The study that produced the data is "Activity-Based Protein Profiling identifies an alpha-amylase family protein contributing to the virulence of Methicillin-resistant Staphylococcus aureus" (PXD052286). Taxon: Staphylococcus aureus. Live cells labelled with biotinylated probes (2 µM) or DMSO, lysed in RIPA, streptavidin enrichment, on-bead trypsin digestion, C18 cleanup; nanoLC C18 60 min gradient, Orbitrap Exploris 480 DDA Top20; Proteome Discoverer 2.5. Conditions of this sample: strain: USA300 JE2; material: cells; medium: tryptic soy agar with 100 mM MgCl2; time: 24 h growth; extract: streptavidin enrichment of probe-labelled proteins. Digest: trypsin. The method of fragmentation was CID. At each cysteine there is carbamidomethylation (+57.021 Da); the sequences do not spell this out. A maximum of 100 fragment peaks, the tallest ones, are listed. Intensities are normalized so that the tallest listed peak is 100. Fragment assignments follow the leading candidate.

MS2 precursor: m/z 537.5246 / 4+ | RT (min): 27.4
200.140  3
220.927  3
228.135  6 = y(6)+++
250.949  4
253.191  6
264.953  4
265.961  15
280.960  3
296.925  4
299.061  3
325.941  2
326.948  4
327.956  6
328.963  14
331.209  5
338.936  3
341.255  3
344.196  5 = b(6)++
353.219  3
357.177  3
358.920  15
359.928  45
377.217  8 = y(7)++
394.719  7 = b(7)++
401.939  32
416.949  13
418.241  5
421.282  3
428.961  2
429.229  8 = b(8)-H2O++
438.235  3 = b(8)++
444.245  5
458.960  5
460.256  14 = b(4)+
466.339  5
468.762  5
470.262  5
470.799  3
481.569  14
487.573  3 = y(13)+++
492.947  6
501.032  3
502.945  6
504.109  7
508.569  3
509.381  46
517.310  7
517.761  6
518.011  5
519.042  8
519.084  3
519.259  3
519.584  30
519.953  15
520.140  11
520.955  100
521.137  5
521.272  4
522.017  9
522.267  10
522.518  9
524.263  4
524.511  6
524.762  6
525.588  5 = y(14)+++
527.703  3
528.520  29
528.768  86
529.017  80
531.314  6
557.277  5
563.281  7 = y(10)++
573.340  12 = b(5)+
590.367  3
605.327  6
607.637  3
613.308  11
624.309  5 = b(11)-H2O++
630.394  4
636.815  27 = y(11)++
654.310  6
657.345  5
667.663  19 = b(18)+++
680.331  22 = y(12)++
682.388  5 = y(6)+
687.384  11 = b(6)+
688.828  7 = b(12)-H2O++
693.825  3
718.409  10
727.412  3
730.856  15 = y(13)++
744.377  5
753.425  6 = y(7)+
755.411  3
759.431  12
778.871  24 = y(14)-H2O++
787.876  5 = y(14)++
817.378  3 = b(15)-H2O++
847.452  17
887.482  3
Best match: KYPALNTSFNEEAGEIVHK
Assignment confidence: high, 98%
Also possible: -
Monoisotopic mass: 2146.0695 Da; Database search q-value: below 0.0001; Neutral mass: 2146.069 Da